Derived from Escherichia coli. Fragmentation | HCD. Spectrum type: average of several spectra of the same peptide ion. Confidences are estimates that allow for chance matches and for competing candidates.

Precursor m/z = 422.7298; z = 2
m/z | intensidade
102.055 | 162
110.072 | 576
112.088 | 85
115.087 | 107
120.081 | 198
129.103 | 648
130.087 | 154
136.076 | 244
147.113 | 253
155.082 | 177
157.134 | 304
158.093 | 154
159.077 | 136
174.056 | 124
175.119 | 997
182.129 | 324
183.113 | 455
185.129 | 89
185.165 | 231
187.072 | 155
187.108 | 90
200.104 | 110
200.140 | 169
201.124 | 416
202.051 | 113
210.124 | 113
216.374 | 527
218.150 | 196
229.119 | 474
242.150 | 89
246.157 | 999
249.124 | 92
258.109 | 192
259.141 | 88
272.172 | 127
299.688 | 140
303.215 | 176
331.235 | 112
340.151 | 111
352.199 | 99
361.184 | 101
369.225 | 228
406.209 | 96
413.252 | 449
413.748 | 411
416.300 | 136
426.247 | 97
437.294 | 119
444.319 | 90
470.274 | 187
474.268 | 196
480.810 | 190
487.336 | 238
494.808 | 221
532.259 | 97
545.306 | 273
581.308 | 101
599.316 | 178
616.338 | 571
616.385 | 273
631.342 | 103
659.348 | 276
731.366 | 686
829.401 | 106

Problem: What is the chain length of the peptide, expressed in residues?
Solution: Number of residues: 8.

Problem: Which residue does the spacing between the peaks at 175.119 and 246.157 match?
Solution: For a gap of 71.038, the match is alanine (A), with residue mass 71.037.

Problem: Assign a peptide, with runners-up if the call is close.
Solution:
  IDAALDAR - very strong, 99%

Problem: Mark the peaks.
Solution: 112.088 is imm(R-NH3) | 158.093 is y1-NH3 | 175.119 is y1 | 201.124 is a2 | 229.119 is b2 | 246.157 is y2 | 258.109 is int(DAA) | 361.184 is y3 | 474.268 is y4 | 545.306 is y5 | 616.338 is y6 | 731.366 is y7

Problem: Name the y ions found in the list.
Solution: y1, y2, y3, y4, y5, y6 and y7.